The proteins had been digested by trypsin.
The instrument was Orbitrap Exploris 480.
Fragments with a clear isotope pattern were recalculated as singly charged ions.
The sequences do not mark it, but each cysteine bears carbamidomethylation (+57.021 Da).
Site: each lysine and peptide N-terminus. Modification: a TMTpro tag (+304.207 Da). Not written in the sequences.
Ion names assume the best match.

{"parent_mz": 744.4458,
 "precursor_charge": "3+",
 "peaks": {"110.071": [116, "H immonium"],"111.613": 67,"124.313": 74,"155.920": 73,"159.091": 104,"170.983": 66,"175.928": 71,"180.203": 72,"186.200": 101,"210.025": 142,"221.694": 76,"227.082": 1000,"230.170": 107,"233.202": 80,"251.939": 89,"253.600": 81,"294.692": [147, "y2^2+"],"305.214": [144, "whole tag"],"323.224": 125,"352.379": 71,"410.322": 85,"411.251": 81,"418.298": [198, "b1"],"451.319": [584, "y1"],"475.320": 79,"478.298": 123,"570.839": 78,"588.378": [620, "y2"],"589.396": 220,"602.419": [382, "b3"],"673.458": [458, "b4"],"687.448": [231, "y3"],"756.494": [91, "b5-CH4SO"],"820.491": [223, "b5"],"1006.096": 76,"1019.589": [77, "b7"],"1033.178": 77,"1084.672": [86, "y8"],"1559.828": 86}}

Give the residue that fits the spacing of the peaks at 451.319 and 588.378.
The two peaks differ by 137.059; this matches histidine (H), residue mass 137.059.

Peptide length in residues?
The peptide has 16 residues.

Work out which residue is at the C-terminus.
That is lysine (K).

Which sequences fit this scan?
LAIAM[Oxidation]AQQGGIGIVHK, 99%

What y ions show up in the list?
y1, y2, y3 and y8.

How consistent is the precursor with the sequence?
From the calculated m/z, 744.4445, an error of +1.7 ppm follows.